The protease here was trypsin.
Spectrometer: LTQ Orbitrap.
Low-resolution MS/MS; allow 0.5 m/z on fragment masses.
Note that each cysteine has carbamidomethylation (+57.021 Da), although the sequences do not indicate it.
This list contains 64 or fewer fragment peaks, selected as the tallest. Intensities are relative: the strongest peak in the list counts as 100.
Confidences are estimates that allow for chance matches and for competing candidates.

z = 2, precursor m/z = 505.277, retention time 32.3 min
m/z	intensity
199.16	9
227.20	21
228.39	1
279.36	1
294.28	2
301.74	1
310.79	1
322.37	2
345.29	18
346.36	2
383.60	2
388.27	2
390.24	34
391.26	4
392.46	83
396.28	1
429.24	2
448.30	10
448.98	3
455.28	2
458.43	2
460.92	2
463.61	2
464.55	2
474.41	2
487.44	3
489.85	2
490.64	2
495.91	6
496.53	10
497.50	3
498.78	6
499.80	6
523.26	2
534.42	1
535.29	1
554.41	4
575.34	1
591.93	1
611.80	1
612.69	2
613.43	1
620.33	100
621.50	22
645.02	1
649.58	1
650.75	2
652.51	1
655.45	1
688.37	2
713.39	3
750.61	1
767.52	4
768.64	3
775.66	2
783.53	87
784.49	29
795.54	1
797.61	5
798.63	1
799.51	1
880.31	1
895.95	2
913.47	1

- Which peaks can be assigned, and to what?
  [(620.33, "y5"), (783.53, "y6"), (392.46, "y6^2+"), (448.98, "y7^2+"), (227.20, "b2"), (390.24, "b3"), (487.44, "b4"), (199.16, "a2"), (496.53, "precursor-H2O^2+"), (391.26, "b3 iso1"), (621.50, "y5 iso1"), (784.49, "y6 iso1")]

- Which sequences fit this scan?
    LLYPSNFR (probable)